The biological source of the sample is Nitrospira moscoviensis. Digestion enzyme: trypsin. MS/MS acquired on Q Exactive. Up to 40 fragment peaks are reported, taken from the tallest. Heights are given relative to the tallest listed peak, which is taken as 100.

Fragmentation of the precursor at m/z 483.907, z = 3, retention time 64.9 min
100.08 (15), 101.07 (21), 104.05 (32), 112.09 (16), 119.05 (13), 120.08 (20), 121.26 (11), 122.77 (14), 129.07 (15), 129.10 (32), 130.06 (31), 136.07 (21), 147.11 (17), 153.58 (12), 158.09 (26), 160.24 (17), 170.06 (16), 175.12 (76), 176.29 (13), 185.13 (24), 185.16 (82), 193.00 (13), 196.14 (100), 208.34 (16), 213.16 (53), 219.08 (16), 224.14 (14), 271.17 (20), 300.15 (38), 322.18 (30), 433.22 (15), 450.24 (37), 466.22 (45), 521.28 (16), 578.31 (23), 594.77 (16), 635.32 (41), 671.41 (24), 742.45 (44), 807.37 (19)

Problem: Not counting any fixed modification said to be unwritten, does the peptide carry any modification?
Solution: No, none.

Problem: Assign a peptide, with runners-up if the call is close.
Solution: VLLADMGDGGAQFR
Posterior probability: 99%
Alternatives: none in contention

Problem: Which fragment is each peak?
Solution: a2 185.16, y1 175.12, b2 213.16, y6 635.32, int(LAD) 300.15, y3 450.24, M immonium 104.05, y2 322.18, y1-NH3 158.09, int(LA) 185.13, y5 578.31, Q immonium 101.07, F immonium 120.08, y8 807.37, y4 521.28, R-NH3 immonium 112.09, y3-NH3 433.22, int(GA) 129.07